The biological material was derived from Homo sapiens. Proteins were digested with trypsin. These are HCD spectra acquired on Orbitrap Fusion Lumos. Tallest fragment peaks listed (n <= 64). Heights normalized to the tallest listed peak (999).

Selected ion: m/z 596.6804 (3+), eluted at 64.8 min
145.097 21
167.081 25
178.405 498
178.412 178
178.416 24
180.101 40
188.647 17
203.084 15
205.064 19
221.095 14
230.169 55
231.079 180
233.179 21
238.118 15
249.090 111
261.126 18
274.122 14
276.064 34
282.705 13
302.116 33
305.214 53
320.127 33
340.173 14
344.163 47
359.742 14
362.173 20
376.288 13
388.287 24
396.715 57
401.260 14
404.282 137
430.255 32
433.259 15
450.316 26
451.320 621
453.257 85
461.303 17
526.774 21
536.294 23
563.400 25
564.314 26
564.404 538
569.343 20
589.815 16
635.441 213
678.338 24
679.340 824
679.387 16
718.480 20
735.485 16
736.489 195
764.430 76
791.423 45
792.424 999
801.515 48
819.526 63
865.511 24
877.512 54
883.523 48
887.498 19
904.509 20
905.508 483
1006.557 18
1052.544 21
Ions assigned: b4 (792.424) | b3 (679.340) | y1 (451.320) | y2 (564.404) | b5 (905.508) | y3 (635.441) | y4 (736.489) | M(ox)T-H2O internal (231.079) | b1 (404.282) | M(ox)T internal (249.090) | a4 (764.430) | y5-CH4SO (819.526) | a5 (877.512) | cleaved tag (305.214) | y5 (883.523) | IM(ox)T-H2O internal (344.163) | C(cam)D internal (276.064) | M(ox)TA-H2O internal (302.116) | M(ox)TA internal (320.127) | b2 (564.314) | y5-H2O (865.511) | b6 (1052.544) | y4-H2O (718.480) | IM(ox)T internal (362.173) | b5-H2O (887.498) | IM(ox) internal (261.126) | y5-H2O^2 (433.259) | y4-H2O^2 (359.742) | M(ox)T-CO internal (221.095) | a1 (376.288) | y2^2 (282.705)
Peptide call: (tmtpro)-VC(cam)DLIM(ox)TAIK(tmtpro), probability 0.99
Theoretical neutral mass: 1787.0182 Da | Precursor error: +0.6 ppm | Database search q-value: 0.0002 | Protein match: E3 ubiquitin-protein ligase HUWE1 (HUWE1, Q7Z6Z7) | Location: 1461-1470 | Protein's organism: Homo sapiens | Neutral mass: 1787.019 Da